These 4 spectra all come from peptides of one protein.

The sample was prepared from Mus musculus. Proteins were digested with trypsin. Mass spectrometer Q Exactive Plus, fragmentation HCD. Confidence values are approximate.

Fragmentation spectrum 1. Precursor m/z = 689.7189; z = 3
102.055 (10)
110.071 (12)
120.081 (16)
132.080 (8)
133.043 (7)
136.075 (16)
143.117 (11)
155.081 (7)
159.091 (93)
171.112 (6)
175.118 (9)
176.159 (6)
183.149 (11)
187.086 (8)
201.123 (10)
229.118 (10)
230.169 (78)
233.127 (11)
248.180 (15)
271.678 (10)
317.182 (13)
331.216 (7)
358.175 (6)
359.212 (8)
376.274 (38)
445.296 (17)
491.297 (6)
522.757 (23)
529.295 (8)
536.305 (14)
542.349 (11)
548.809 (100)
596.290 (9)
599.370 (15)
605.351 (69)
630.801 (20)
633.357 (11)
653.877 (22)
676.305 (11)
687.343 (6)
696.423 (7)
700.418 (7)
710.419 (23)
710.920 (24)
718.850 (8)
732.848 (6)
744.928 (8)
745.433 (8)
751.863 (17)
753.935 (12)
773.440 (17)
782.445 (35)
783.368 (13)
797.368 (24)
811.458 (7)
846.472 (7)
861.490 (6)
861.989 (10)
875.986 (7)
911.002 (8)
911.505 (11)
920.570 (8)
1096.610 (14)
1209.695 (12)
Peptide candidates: {"(+229.16)-HK(+229.16)QEDIPISGWAVE": "90%"}
Matched peaks:
- b4++, 491.297
- b5+, 1096.610
- b5++, 548.809
- b6+, 1209.695
- b6++, 605.351
- b7++, 653.877
- b8++, 710.419
- b9++, 753.935
- b10++, 782.445
- b12++, 911.002
- y2-H2O+, 229.118
- b9-H2O++, 744.928
- b10-H2O++, 773.440
- internal AV-CO, 143.117
- internal AV, 171.112
- internal IS, 201.123
- imm. E, 102.055
- imm. H, 110.071
- imm. W, 159.091
- whole tag, 230.169
- b8++ M+1, 710.920
- b9-H2O++ M+1, 745.433
- b12++ M+1, 911.505

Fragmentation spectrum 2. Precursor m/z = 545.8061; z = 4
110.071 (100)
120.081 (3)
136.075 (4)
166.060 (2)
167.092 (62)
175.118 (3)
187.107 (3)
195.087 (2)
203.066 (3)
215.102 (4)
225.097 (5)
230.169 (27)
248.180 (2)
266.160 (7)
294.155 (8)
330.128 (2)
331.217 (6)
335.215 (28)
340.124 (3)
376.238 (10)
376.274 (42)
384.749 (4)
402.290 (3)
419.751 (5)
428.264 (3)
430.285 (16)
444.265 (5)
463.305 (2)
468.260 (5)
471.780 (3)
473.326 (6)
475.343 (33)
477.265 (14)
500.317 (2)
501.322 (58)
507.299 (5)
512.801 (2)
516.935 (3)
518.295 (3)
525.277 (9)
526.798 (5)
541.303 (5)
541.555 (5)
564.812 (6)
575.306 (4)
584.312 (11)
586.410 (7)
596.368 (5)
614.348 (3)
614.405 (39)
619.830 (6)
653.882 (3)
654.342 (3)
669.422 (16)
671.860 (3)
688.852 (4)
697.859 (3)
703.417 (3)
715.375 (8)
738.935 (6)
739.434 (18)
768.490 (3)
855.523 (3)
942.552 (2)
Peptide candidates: {"(+229.16)-TVAIHSDVDASSVH(+57.02)VK(+229.16)": "90%"}
Matched peaks:
- y1+, 376.274
- y2+, 475.343
- y3+, 669.422
- y3++, 335.215
- y4+, 768.490
- y4++, 384.749
- y5+, 855.523
- y5++, 428.264
- y6+, 942.552
- y6++, 471.780
- y7++, 507.299
- y8++, 564.812
- y9++, 614.348
- y10++, 671.860
- y11++, 715.375
- b1+, 331.217
- b2+, 430.285
- b3+, 501.322
- b4+, 614.405
- b5++, 376.238
- b6++, 419.751
- b7++, 477.265
- b8++, 526.798
- b9++, 584.312
- b10++, 619.830
- b7-H2O++, 468.260
- b9-H2O++, 575.306
- b11-H2O++, 654.342
- b12-H2O++, 697.859
- a2+, 402.290
- a3+, 473.326
- a4+, 586.410
- precursor-H2O++++, 541.303
- internal SV, 187.107
- internal SD, 203.066
- internal DV, 215.102
- internal HS, 225.097
- internal VH(+57.02)-CO, 266.160
- internal VH(+57.02), 294.155
- internal DVD, 330.128
- internal HSD, 340.124
- imm. H, 110.071
- whole tag, 230.169
- precursor-H2O++++ M+1, 541.555

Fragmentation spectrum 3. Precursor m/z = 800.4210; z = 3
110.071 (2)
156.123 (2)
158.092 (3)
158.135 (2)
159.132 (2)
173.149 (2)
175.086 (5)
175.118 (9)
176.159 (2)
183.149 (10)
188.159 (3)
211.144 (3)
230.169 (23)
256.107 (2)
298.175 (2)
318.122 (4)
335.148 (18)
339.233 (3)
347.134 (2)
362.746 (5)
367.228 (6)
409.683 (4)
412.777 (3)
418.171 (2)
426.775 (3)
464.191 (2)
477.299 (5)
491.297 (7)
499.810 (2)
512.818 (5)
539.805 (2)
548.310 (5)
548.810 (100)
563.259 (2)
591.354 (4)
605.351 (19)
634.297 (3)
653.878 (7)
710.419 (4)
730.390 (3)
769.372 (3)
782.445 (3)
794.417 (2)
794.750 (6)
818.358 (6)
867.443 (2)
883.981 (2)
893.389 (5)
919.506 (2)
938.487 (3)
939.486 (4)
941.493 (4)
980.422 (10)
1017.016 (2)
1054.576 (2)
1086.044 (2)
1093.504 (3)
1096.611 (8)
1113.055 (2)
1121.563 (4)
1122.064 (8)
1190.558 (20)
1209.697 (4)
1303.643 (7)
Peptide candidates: {"(+229.16)-HK(+229.16)QEDIPISGW(+15.99)AVEC(+57.02)R": "90%"}
Matched peaks:
- y1+, 175.118
- y2+, 335.148
- y3+, 464.191
- y4+, 563.259
- y5+, 634.297
- y7+, 893.389
- y8+, 980.422
- y9+, 1093.504
- y10+, 1190.558
- y11+, 1303.643
- y15++, 1017.016
- b1+, 367.228
- b2++, 362.746
- b3++, 426.775
- b4++, 491.297
- b5+, 1096.611
- b5++, 548.810
- b6+, 1209.697
- b6++, 605.351
- b7++, 653.878
- b8++, 710.419
- b10++, 782.445
- y1-NH3+, 158.092
- y2-NH3+, 318.122
- y6-H2O+, 818.358
- y6-H2O++, 409.683
- b5-H2O++, 539.805
- a1+, 339.233
- precursor-H2O+++, 794.417
- precursor-NH3+++, 794.750
- internal IP-CO, 183.149
- internal IP, 211.144
- internal PIS, 298.175
- internal SGW(+15.99), 347.134
- internal SGW(+15.99)A, 418.171
- internal K(+229.16)QED, 730.390
- imm. H, 110.071
- whole tag, 230.169

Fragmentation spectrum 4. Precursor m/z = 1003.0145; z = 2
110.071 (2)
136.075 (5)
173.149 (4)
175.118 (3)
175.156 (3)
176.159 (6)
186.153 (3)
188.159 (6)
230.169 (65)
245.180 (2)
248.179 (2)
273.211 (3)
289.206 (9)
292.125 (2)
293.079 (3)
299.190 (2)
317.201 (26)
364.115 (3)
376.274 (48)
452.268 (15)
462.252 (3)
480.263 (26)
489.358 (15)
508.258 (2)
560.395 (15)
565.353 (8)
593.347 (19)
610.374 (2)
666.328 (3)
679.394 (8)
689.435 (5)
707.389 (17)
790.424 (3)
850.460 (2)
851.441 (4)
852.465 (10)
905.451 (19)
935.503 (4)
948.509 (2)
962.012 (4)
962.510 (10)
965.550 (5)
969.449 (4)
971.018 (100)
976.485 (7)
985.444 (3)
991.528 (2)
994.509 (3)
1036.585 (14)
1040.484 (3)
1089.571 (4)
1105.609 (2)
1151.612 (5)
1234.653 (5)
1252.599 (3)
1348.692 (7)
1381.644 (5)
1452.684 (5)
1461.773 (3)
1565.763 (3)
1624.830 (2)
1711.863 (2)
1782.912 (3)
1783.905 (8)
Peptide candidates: {"(+229.16)-SYLNM(+15.99)DAIM(+31.99)EAIK(+229.16)": "90%"}
Matched peaks:
- y1+, 376.274
- y2+, 489.358
- y3+, 560.395
- y4+, 689.435
- y5+, 852.465
- y6+, 965.550
- y7+, 1036.585
- y8+, 1151.612
- b1+, 317.201
- b2+, 480.263
- b3+, 593.347
- b4+, 707.389
- b6+, 969.449
- b7+, 1040.484
- y9-CH4SO+, 1234.653
- y10-CH4SO+, 1348.692
- y11-CH4SO+, 1461.773
- y12-CH4SO+, 1624.830
- b2-H2O+, 462.252
- b5-CH4SO+, 790.424
- b6-CH4SO+, 905.451
- b7-CH4SO+, 976.485
- b8-CH4SO+, 1089.571
- b9-CH4SO+, 1252.599
- b10-CH4SO+, 1381.644
- b11-CH4SO+, 1452.684
- b12-CH4SO+, 1565.763
- a1+, 289.206
- a2+, 452.268
- a3+, 565.353
- a4+, 679.394
- precursor-CH4SO++, 971.018
- precursor-NH3++, 994.509
- internal M(+31.99)E, 293.079
- internal M(+31.99)EA, 364.115
- imm. Y, 136.075
- whole tag, 230.169

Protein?
Propionyl-CoA carboxylase alpha chain, mitochondrial (Pcca, Q91ZA3).

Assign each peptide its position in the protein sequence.
TVAIHSDVDASSVHVK (85-100), SYLNMDAIMEAIK (116-128), HKQEDIPISGWAVE (380-393), HKQEDIPISGWAVECR (380-395).

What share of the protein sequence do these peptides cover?
Of 724 residues, they cover 45 (6%).